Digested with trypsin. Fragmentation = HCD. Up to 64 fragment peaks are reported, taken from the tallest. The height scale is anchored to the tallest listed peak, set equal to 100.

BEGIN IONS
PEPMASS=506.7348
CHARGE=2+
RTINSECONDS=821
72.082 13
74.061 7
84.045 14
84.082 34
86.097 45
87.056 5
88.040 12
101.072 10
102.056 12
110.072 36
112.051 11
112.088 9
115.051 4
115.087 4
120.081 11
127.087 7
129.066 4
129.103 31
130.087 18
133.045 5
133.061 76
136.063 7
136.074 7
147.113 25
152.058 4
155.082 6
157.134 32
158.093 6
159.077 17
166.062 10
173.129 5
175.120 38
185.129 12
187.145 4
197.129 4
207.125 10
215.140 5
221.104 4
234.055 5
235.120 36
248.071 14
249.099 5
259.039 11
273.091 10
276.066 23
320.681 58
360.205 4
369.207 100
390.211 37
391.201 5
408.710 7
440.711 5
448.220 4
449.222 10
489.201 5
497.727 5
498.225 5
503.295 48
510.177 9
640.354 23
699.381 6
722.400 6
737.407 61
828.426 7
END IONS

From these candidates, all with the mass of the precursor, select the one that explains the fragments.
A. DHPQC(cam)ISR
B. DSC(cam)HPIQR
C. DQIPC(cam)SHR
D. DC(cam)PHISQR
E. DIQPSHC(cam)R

D, i.e. DC(cam)PHISQR.

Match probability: 0.99
Peak assignments: 175.12 [y1] | 390.21 [y3] | 503.30 [y4] | 640.35 [y5] | 320.68 [y5 2+] | 737.41 [y6] | 369.21 [y6 2+] | 449.22 [y7 2+] | 276.07 [b2] | 510.18 [b4] | 158.09 [y1-NH3] | 360.21 [y6-H2O 2+] | 440.71 [y7-NH3 2+] | 88.04 [a1] | 248.07 [a2] | 497.73 [precursor-H2O 2+] | 498.23 [precursor-NH3 2+] | 207.13 [int(PH-CO)] | 235.12 [int(PH)] | 84.05 [Imm-Q-NH3] | 86.10 [Imm-L/I] | 101.07 [Imm-Q] | 110.07 [Imm-H] | 112.09 [Imm-R-NH3] | 133.05 [Imm-C(cam)]